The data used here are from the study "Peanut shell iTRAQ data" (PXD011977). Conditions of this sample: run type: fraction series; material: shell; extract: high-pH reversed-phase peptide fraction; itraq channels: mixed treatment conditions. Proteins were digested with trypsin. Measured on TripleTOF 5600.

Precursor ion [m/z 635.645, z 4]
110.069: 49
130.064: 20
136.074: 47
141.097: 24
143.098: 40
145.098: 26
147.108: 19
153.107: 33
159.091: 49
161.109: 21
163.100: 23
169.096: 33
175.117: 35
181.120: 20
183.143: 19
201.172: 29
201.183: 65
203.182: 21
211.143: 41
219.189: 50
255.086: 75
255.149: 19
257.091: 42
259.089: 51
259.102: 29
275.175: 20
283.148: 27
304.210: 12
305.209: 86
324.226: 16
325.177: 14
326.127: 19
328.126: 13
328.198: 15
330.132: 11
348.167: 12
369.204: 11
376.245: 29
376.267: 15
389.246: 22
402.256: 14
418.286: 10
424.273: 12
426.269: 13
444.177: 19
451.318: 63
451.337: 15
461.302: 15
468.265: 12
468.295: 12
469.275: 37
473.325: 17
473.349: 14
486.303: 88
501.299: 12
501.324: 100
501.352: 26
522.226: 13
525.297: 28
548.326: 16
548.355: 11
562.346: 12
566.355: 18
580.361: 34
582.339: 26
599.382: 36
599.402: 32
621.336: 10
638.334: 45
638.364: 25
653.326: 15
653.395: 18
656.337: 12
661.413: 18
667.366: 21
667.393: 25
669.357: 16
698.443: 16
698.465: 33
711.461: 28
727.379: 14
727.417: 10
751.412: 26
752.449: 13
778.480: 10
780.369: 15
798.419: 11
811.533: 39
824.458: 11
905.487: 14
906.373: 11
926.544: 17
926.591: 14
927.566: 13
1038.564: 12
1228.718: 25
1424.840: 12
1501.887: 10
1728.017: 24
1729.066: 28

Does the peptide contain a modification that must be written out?
Modified: yes (an iTRAQ 8-plex tag on the N-terminus and an iTRAQ 8-plex tag on K6).

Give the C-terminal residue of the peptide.
Arginine, symbol R.

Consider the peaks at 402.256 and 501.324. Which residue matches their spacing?
Delta = 99.068; match: valine (V) (residue mass 99.068).

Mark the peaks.
175.117 -> y(1) +R | 389.246 -> y(3) +TI | 486.303 -> y(4) +P | 599.382 -> y(5) +I | 698.465 -> y(6) +V | 811.533 -> y(7) +I | 926.544 -> y(8) +D | 402.256 -> b(1) +(+304.21)-P | 501.324 -> b(2) +V | 711.461 -> b(4) +PL | 468.295 -> y(4)-H2O | 469.275 -> y(4)-NH3 | 580.361 -> b(3)-H2O | 473.325 -> a(2) | 305.209 -> tag ion

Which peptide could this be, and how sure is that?
* (+304.21)-PVPLLK(+304.21)DELDIVIPTIR	0.99

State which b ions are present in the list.
b1, b2 and b4.

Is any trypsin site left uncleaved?
Cleavage did not occur after K6; the total is 1.

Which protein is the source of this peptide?
UDP-arabinopyranose mutase (Ahy_A05g024137, A0A445D5H5), residues 12 to 28.